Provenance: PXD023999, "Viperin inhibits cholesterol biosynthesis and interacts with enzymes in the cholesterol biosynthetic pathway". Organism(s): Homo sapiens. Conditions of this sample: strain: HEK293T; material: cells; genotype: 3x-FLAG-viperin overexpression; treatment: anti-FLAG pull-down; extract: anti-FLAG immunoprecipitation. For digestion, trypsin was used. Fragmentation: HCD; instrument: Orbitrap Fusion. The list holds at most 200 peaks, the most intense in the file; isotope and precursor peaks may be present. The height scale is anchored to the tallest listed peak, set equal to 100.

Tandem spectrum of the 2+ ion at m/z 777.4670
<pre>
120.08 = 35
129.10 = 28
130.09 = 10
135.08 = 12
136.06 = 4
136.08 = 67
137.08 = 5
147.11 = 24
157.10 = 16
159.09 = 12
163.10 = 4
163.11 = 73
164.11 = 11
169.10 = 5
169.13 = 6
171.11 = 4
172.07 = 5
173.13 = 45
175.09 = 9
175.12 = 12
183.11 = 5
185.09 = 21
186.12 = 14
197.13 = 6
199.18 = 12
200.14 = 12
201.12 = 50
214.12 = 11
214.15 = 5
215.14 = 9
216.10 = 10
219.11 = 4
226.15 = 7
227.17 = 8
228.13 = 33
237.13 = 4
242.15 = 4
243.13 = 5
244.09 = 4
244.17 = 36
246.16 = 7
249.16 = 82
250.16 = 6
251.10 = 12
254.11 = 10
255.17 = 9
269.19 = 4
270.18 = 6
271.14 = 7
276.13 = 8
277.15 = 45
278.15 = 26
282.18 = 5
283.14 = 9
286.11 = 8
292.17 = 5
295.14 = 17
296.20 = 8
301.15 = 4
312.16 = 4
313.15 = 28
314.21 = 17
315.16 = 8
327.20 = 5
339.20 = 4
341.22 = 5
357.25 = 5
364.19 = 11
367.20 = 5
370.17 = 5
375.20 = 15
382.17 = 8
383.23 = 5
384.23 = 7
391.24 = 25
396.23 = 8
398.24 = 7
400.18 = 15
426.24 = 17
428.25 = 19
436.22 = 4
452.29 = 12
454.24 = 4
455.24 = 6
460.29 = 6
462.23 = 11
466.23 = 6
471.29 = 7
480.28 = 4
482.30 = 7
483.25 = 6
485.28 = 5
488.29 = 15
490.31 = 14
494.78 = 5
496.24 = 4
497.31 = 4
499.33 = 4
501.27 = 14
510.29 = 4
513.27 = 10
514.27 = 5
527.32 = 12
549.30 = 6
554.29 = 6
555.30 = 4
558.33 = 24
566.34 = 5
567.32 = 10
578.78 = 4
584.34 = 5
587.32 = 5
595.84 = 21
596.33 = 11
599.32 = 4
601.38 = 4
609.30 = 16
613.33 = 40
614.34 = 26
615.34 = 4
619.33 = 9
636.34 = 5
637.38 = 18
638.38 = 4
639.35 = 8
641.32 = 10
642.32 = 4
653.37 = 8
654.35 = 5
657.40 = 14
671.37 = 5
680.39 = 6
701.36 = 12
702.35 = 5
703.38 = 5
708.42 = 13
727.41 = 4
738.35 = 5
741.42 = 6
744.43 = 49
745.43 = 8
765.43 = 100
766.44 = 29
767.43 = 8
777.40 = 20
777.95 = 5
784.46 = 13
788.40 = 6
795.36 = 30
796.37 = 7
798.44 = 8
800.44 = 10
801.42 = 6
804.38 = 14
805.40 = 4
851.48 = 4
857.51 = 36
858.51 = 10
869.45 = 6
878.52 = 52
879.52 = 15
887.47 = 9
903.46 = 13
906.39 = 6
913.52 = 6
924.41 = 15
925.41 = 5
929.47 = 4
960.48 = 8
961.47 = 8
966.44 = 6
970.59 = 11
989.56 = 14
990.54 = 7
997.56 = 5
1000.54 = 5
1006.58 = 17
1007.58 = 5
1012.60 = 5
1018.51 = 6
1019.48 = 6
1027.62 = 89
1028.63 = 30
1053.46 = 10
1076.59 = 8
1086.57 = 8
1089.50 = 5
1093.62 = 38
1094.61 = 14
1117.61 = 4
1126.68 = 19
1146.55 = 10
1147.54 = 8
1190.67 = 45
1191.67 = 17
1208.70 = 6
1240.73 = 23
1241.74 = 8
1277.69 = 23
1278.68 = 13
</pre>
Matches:
* SLINVGLISVSNLPK: almost certain
Mods: none
Error: +0.4 ppm
Protein match: Acidic leucine-rich nuclear phosphoprotein 32 family member B (ANP32B, Q92688)
Position in protein: 48-62
Taxon: Homo sapiens
Explained peaks: 147.11 (y1); 244.17 (y2); 357.25 (y3); 471.29 (y4); 558.33 (y5); 657.40 (y6); 744.43 (y7); 857.51 (y8); 970.59 (y9); 1027.62 (y10); 1126.68 (y11); 1240.73 (y12); 201.12 (b2); 314.21 (b3); 428.25 (b4); 527.32 (b5); 584.34 (b6); 129.10 (y1-H2O); 130.09 (y1-NH3); 226.15 (y2-H2O); 183.11 (b2-H2O); 296.20 (b3-H2O); 510.29 (b5-NH3); 567.32 (b6-NH3); 680.39 (b7-NH3); 173.13 (a2); 499.33 (a5); 270.18 (int VGL); 271.14 (int NVG); 283.14 (int VSN-H2O); 301.15 (int VSN); 327.20 (int INV); 341.22 (int LIN); 384.23 (int INVG); 745.43 (y7 isotope); 858.51 (y8 isotope); 1028.63 (y10 isotope); 1241.74 (y12 isotope)